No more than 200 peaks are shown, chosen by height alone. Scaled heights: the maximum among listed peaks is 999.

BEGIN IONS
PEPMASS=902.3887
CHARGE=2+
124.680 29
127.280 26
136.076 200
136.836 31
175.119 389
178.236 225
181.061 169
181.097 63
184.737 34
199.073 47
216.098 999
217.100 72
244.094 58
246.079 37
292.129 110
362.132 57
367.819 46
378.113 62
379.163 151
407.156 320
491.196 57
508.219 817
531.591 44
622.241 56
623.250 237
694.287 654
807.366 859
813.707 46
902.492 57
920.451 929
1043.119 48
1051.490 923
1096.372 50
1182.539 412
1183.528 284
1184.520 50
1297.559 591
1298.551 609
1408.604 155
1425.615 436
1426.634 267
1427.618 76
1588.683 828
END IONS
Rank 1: SQYQDMMLLADSMDR, probability 0.99
Mods: none
Formula: C73H118N20O27S3
Calculated monoisotopic mass: 1802.7637 Da
Mass error: -0.5 ppm
Share of listed intensity explained: 81%
Bond coverage: 11 of 14
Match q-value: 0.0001
From protein: Vacuolar protein sorting-associated protein 13 (LOC113507727, A0A7E5X254)
Residues: 294-308
Taxon: Trichoplusia ni
Observed mass: 1802.763 Da
Assignments: y1 at 175.119; y4 at 508.219; y5 at 623.250; y6 at 694.287; y7 at 807.366; y8 at 920.451; y9 at 1051.490; y10 at 1182.539; y11 at 1297.559; y12 at 1425.615; y13 at 1588.683; b2 at 216.098; b3 at 379.163; b5 at 622.241; y4-17 at 491.196; y12-17 at 1408.604; b2-17 at 199.073; b3-17 at 362.132; int. QD at 244.094; int. QY at 292.129; int. DMM at 378.113; int. YQD at 407.156; imm(Y) at 136.076; b2 iso1 at 217.100

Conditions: The study's record names Spodoptera frugiperda and Trichoplusia ni. Experimental condition: strain: High Five; material: cells; extract: tryptic peptides, high pH reversed-phase prefractionated; method: MaxQuant Andromeda peak list, HCD FTMS. Proteins were subjected to digestion with trypsin. Peaks come from MaxQuant's processed lists, in which most multiply charged fragments are given as 1+.